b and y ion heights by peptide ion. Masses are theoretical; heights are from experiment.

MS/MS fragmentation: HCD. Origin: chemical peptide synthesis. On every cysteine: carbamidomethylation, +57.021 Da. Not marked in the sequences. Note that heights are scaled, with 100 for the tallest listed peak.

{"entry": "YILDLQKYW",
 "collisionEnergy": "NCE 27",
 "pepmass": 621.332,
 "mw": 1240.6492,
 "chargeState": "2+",
 "peak_list": [
  {"mz": 205.097, "intensity": 28, "assignment": "y1"},
  {"mz": 277.155, "intensity": 73, "assignment": "b2"},
  {"mz": 368.160, "intensity": 11, "assignment": "y2"},
  {"mz": 390.239, "intensity": 7, "assignment": "b3"},
  {"mz": 483.258, "intensity": 7, "assignment": "y7 2+"},
  {"mz": 496.255, "intensity": 22, "assignment": "y3"},
  {"mz": 505.266, "intensity": 15, "assignment": "b4"},
  {"mz": 618.350, "intensity": 3, "assignment": "b5"},
  {"mz": 624.314, "intensity": 14, "assignment": "y4"},
  {"mz": 737.398, "intensity": 21, "assignment": "y5"},
  {"mz": 746.408, "intensity": 6, "assignment": "b6"},
  {"mz": 852.425, "intensity": 37, "assignment": "y6"},
  {"mz": 874.503, "intensity": 7, "assignment": "b7"},
  {"mz": 965.509, "intensity": 100, "assignment": "y7"},
  {"mz": 1037.567, "intensity": 21, "assignment": "b8"},
  {"mz": 1078.593, "intensity": 6, "assignment": "y8"}
]}

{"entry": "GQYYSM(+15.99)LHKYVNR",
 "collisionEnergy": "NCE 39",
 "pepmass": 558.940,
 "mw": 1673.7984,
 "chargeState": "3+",
 "peak_list": [
  {"mz": 175.119, "intensity": 44, "assignment": "y1"},
  {"mz": 186.087, "intensity": 100, "assignment": "b2"},
  {"mz": 289.162, "intensity": 18, "assignment": "y2"},
  {"mz": 340.198, "intensity": 4, "assignment": "y5 2+"},
  {"mz": 349.151, "intensity": 7, "assignment": "b3"},
  {"mz": 388.230, "intensity": 25, "assignment": "y3"},
  {"mz": 408.727, "intensity": 53, "assignment": "y6 2+"},
  {"mz": 465.269, "intensity": 15, "assignment": "y7 2+"},
  {"mz": 538.787, "intensity": 8, "assignment": "y8 2+"},
  {"mz": 551.294, "intensity": 92, "assignment": "y4"},
  {"mz": 582.303, "intensity": 33, "assignment": "y9 2+"},
  {"mz": 663.835, "intensity": 15, "assignment": "y10 2+"},
  {"mz": 679.389, "intensity": 84, "assignment": "y5"},
  {"mz": 745.366, "intensity": 5, "assignment": "y11 2+"},
  {"mz": 816.448, "intensity": 58, "assignment": "y6"},
  {"mz": 929.532, "intensity": 20, "assignment": "y7"},
  {"mz": 1163.599, "intensity": 3, "assignment": "y9"}
]}

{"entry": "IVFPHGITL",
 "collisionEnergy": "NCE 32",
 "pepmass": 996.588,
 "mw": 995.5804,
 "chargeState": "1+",
 "peak_list": [
  {"mz": 213.160, "intensity": 10, "assignment": "b2"},
  {"mz": 360.228, "intensity": 9, "assignment": "b3"},
  {"mz": 540.314, "intensity": 31, "assignment": "y5"},
  {"mz": 594.340, "intensity": 20, "assignment": "b5"},
  {"mz": 637.367, "intensity": 100, "assignment": "y6"},
  {"mz": 651.361, "intensity": 48, "assignment": "b6"},
  {"mz": 764.445, "intensity": 43, "assignment": "b7"},
  {"mz": 784.435, "intensity": 48, "assignment": "y7"},
  {"mz": 865.493, "intensity": 15, "assignment": "b8"},
  {"mz": 883.504, "intensity": 7, "assignment": "y8"}
]}

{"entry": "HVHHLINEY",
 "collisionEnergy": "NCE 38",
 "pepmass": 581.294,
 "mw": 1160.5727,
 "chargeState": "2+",
 "peak_list": [
  {"mz": 182.081, "intensity": 32, "assignment": "y1"},
  {"mz": 237.135, "intensity": 47, "assignment": "b2"},
  {"mz": 256.130, "intensity": 89, "assignment": "b4 2+"},
  {"mz": 311.124, "intensity": 3, "assignment": "y2"},
  {"mz": 312.672, "intensity": 83, "assignment": "b5 2+"},
  {"mz": 369.214, "intensity": 21, "assignment": "b6 2+"},
  {"mz": 374.194, "intensity": 55, "assignment": "b3"},
  {"mz": 425.167, "intensity": 5, "assignment": "y3"},
  {"mz": 426.235, "intensity": 38, "assignment": "b7 2+"},
  {"mz": 490.757, "intensity": 7, "assignment": "b8 2+"},
  {"mz": 511.252, "intensity": 100, "assignment": "b4"},
  {"mz": 624.336, "intensity": 52, "assignment": "b5"},
  {"mz": 737.421, "intensity": 17, "assignment": "b6"},
  {"mz": 788.394, "intensity": 4, "assignment": "y6"},
  {"mz": 851.464, "intensity": 9, "assignment": "b7"},
  {"mz": 925.453, "intensity": 5, "assignment": "y7"},
  {"mz": 980.506, "intensity": 3, "assignment": "b8"}
]}

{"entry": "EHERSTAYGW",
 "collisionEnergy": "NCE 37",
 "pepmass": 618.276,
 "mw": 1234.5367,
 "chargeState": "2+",
 "peak_list": [
  {"mz": 205.097, "intensity": 100, "assignment": "y1"},
  {"mz": 262.119, "intensity": 88, "assignment": "y2"},
  {"mz": 267.109, "intensity": 28, "assignment": "b2"},
  {"mz": 370.670, "intensity": 14, "assignment": "b6 2+"},
  {"mz": 396.151, "intensity": 7, "assignment": "b3"},
  {"mz": 406.188, "intensity": 16, "assignment": "b7 2+"},
  {"mz": 425.182, "intensity": 6, "assignment": "y3"},
  {"mz": 487.720, "intensity": 3, "assignment": "b8 2+"},
  {"mz": 516.231, "intensity": 3, "assignment": "b9 2+"},
  {"mz": 552.253, "intensity": 10, "assignment": "b4"},
  {"mz": 553.754, "intensity": 3, "assignment": "y9 2+"},
  {"mz": 639.284, "intensity": 3, "assignment": "b5"},
  {"mz": 740.332, "intensity": 20, "assignment": "b6"},
  {"mz": 811.369, "intensity": 81, "assignment": "b7"},
  {"mz": 840.400, "intensity": 12, "assignment": "y7"},
  {"mz": 969.442, "intensity": 36, "assignment": "y8"},
  {"mz": 974.433, "intensity": 30, "assignment": "b8"},
  {"mz": 1031.454, "intensity": 35, "assignment": "b9"}
]}

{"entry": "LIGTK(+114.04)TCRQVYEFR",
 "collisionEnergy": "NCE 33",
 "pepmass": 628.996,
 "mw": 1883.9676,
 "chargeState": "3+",
 "peak_list": [
  {"mz": 175.119, "intensity": 4, "assignment": "y1"},
  {"mz": 226.119, "intensity": 2, "assignment": "y3 2+"},
  {"mz": 227.175, "intensity": 4, "assignment": "b2"},
  {"mz": 322.187, "intensity": 9, "assignment": "y2"},
  {"mz": 579.280, "intensity": 1, "assignment": "y8 2+"},
  {"mz": 614.293, "intensity": 2, "assignment": "y4"},
  {"mz": 629.803, "intensity": 5, "assignment": "y9 2+"},
  {"mz": 713.362, "intensity": 1, "assignment": "y5"},
  {"mz": 750.872, "intensity": 6, "assignment": "y10 2+"},
  {"mz": 801.396, "intensity": 8, "assignment": "y11 2+"},
  {"mz": 829.907, "intensity": 100, "assignment": "y12 2+"},
  {"mz": 841.420, "intensity": 2, "assignment": "y6"},
  {"mz": 886.449, "intensity": 13, "assignment": "y13 2+"}
]}

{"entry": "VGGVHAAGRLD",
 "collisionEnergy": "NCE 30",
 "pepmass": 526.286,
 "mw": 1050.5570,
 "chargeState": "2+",
 "peak_list": [
  {"mz": 157.097, "intensity": 3, "assignment": "b2"},
  {"mz": 214.119, "intensity": 17, "assignment": "b3"},
  {"mz": 247.129, "intensity": 3, "assignment": "y2"},
  {"mz": 313.187, "intensity": 6, "assignment": "b4"},
  {"mz": 370.196, "intensity": 100, "assignment": "y7 2+"},
  {"mz": 403.230, "intensity": 15, "assignment": "y3"},
  {"mz": 419.730, "intensity": 5, "assignment": "y8 2+"},
  {"mz": 448.241, "intensity": 19, "assignment": "y9 2+"},
  {"mz": 450.246, "intensity": 23, "assignment": "b5"},
  {"mz": 459.767, "intensity": 14, "assignment": "b10 2+"},
  {"mz": 460.251, "intensity": 13, "assignment": "y4"},
  {"mz": 476.752, "intensity": 49, "assignment": "y10 2+"},
  {"mz": 521.283, "intensity": 15, "assignment": "b6"},
  {"mz": 531.289, "intensity": 36, "assignment": "y5"},
  {"mz": 592.320, "intensity": 4, "assignment": "b7"},
  {"mz": 602.326, "intensity": 63, "assignment": "y6"},
  {"mz": 739.385, "intensity": 48, "assignment": "y7"}
]}

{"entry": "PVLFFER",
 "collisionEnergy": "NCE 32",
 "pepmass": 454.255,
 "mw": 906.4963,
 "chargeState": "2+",
 "peak_list": [
  {"mz": 175.119, "intensity": 21, "assignment": "y1"},
  {"mz": 197.128, "intensity": 42, "assignment": "b2"},
  {"mz": 304.162, "intensity": 2, "assignment": "y2"},
  {"mz": 310.213, "intensity": 6, "assignment": "b3"},
  {"mz": 451.230, "intensity": 11, "assignment": "y3"},
  {"mz": 457.281, "intensity": 1, "assignment": "b4"},
  {"mz": 598.298, "intensity": 36, "assignment": "y4"},
  {"mz": 711.382, "intensity": 100, "assignment": "y5"},
  {"mz": 810.451, "intensity": 33, "assignment": "y6"}
]}

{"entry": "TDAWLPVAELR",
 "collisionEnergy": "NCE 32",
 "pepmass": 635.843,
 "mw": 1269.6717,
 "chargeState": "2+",
 "peak_list": [
  {"mz": 175.119, "intensity": 3, "assignment": "y1"},
  {"mz": 217.082, "intensity": 14, "assignment": "b2"},
  {"mz": 288.119, "intensity": 17, "assignment": "b3"},
  {"mz": 288.203, "intensity": 6, "assignment": "y2"},
  {"mz": 342.706, "intensity": 4, "assignment": "y6 2+"},
  {"mz": 474.198, "intensity": 9, "assignment": "b4"},
  {"mz": 488.283, "intensity": 2, "assignment": "y4"},
  {"mz": 587.282, "intensity": 5, "assignment": "b5"},
  {"mz": 684.404, "intensity": 100, "assignment": "y6"},
  {"mz": 797.488, "intensity": 25, "assignment": "y7"},
  {"mz": 983.567, "intensity": 10, "assignment": "y8"},
  {"mz": 1054.604, "intensity": 5, "assignment": "y9"}
]}

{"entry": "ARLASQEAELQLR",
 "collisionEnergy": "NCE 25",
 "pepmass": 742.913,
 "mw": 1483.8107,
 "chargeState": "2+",
 "peak_list": [
  {"mz": 175.119, "intensity": 61, "assignment": "y1"},
  {"mz": 228.146, "intensity": 14, "assignment": "b2"},
  {"mz": 288.203, "intensity": 15, "assignment": "y2"},
  {"mz": 529.346, "intensity": 71, "assignment": "y4"},
  {"mz": 535.285, "intensity": 18, "assignment": "b10 2+"},
  {"mz": 729.425, "intensity": 69, "assignment": "y6"},
  {"mz": 756.400, "intensity": 52, "assignment": "b7"},
  {"mz": 827.437, "intensity": 14, "assignment": "b8"},
  {"mz": 858.468, "intensity": 14, "assignment": "y7"},
  {"mz": 956.480, "intensity": 100, "assignment": "b9"},
  {"mz": 986.527, "intensity": 18, "assignment": "y8"},
  {"mz": 1069.564, "intensity": 16, "assignment": "b10"},
  {"mz": 1073.559, "intensity": 21, "assignment": "y9"},
  {"mz": 1144.596, "intensity": 23, "assignment": "y10"},
  {"mz": 1197.622, "intensity": 29, "assignment": "b11"},
  {"mz": 1257.680, "intensity": 30, "assignment": "y11"},
  {"mz": 1310.706, "intensity": 51, "assignment": "b12"}
]}

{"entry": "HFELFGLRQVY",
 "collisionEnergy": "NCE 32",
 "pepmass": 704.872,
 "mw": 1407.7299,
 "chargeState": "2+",
 "peak_list": [
  {"mz": 182.081, "intensity": 42, "assignment": "y1"},
  {"mz": 285.135, "intensity": 100, "assignment": "b2"},
  {"mz": 366.179, "intensity": 3, "assignment": "b6 2+"},
  {"mz": 414.177, "intensity": 21, "assignment": "b3"},
  {"mz": 500.772, "intensity": 10, "assignment": "b8 2+"},
  {"mz": 527.261, "intensity": 17, "assignment": "b4"},
  {"mz": 564.801, "intensity": 17, "assignment": "b9 2+"},
  {"mz": 565.309, "intensity": 17, "assignment": "y4"},
  {"mz": 614.335, "intensity": 26, "assignment": "b10 2+"},
  {"mz": 674.330, "intensity": 10, "assignment": "b5"},
  {"mz": 731.351, "intensity": 4, "assignment": "b6"},
  {"mz": 735.415, "intensity": 31, "assignment": "y6"},
  {"mz": 844.435, "intensity": 3, "assignment": "b7"},
  {"mz": 882.483, "intensity": 35, "assignment": "y7"},
  {"mz": 995.567, "intensity": 33, "assignment": "y8"},
  {"mz": 1000.536, "intensity": 5, "assignment": "b8"},
  {"mz": 1124.610, "intensity": 82, "assignment": "y9"},
  {"mz": 1271.678, "intensity": 58, "assignment": "y10"}
]}

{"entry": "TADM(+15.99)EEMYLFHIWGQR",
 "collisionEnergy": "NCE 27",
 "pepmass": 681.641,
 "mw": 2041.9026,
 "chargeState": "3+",
 "peak_list": [
  {"mz": 173.092, "intensity": 41, "assignment": "b2"},
  {"mz": 175.119, "intensity": 3, "assignment": "y1"},
  {"mz": 288.119, "intensity": 20, "assignment": "b3"},
  {"mz": 360.199, "intensity": 8, "assignment": "y3"},
  {"mz": 398.714, "intensity": 10, "assignment": "y6 2+"},
  {"mz": 435.154, "intensity": 6, "assignment": "b4"},
  {"mz": 472.248, "intensity": 10, "assignment": "y7 2+"},
  {"mz": 528.791, "intensity": 10, "assignment": "y8 2+"},
  {"mz": 546.278, "intensity": 33, "assignment": "y4"},
  {"mz": 564.197, "intensity": 3, "assignment": "b5"},
  {"mz": 610.322, "intensity": 19, "assignment": "y9 2+"},
  {"mz": 659.362, "intensity": 22, "assignment": "y5"},
  {"mz": 675.842, "intensity": 33, "assignment": "y10 2+"},
  {"mz": 740.364, "intensity": 42, "assignment": "y11 2+"},
  {"mz": 796.421, "intensity": 26, "assignment": "y6"},
  {"mz": 804.885, "intensity": 60, "assignment": "y12 2+"},
  {"mz": 878.403, "intensity": 27, "assignment": "y13 2+"},
  {"mz": 935.916, "intensity": 100, "assignment": "y14 2+"},
  {"mz": 943.490, "intensity": 18, "assignment": "y7"},
  {"mz": 971.435, "intensity": 8, "assignment": "y15 2+"},
  {"mz": 1056.574, "intensity": 8, "assignment": "y8"},
  {"mz": 1219.637, "intensity": 5, "assignment": "y9"}
]}

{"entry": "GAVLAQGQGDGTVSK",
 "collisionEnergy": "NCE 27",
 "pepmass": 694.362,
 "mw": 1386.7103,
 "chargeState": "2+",
 "peak_list": [
  {"mz": 129.066, "intensity": 2, "assignment": "b2"},
  {"mz": 147.113, "intensity": 5, "assignment": "y1"},
  {"mz": 228.134, "intensity": 100, "assignment": "b3"},
  {"mz": 234.145, "intensity": 21, "assignment": "y2"},
  {"mz": 333.213, "intensity": 8, "assignment": "y3"},
  {"mz": 341.218, "intensity": 33, "assignment": "b4"},
  {"mz": 412.255, "intensity": 39, "assignment": "b5"},
  {"mz": 434.261, "intensity": 3, "assignment": "y4"},
  {"mz": 488.738, "intensity": 11, "assignment": "y10 2+"},
  {"mz": 491.282, "intensity": 18, "assignment": "y5"},
  {"mz": 524.257, "intensity": 9, "assignment": "y11 2+"},
  {"mz": 540.314, "intensity": 11, "assignment": "b6"},
  {"mz": 580.799, "intensity": 23, "assignment": "y12 2+"},
  {"mz": 597.336, "intensity": 4, "assignment": "b7"},
  {"mz": 606.309, "intensity": 6, "assignment": "y6"},
  {"mz": 630.333, "intensity": 8, "assignment": "y13 2+"},
  {"mz": 663.331, "intensity": 30, "assignment": "y7"},
  {"mz": 725.394, "intensity": 3, "assignment": "b8"},
  {"mz": 782.416, "intensity": 1, "assignment": "b9"},
  {"mz": 791.389, "intensity": 11, "assignment": "y8"},
  {"mz": 848.411, "intensity": 99, "assignment": "y9"},
  {"mz": 897.442, "intensity": 2, "assignment": "b10"},
  {"mz": 976.469, "intensity": 52, "assignment": "y10"},
  {"mz": 1047.506, "intensity": 84, "assignment": "y11"},
  {"mz": 1055.512, "intensity": 2, "assignment": "b12"},
  {"mz": 1154.580, "intensity": 2, "assignment": "b13"},
  {"mz": 1160.591, "intensity": 21, "assignment": "y12"}
]}

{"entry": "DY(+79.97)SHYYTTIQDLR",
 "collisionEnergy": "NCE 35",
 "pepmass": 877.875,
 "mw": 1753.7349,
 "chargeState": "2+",
 "peak_list": [
  {"mz": 175.119, "intensity": 21, "assignment": "y1"},
  {"mz": 288.203, "intensity": 100, "assignment": "y2"},
  {"mz": 359.064, "intensity": 9, "assignment": "b2"},
  {"mz": 403.230, "intensity": 6, "assignment": "y3"},
  {"mz": 446.096, "intensity": 5, "assignment": "b3"},
  {"mz": 531.289, "intensity": 7, "assignment": "y4"},
  {"mz": 583.155, "intensity": 40, "assignment": "b4"},
  {"mz": 644.373, "intensity": 6, "assignment": "y5"},
  {"mz": 655.330, "intensity": 3, "assignment": "y10 2+"},
  {"mz": 745.420, "intensity": 10, "assignment": "y6"},
  {"mz": 746.218, "intensity": 16, "assignment": "b5"},
  {"mz": 846.468, "intensity": 31, "assignment": "y7"},
  {"mz": 909.281, "intensity": 6, "assignment": "b6"},
  {"mz": 1009.531, "intensity": 59, "assignment": "y8"},
  {"mz": 1172.595, "intensity": 55, "assignment": "y9"},
  {"mz": 1309.654, "intensity": 3, "assignment": "y10"}
]}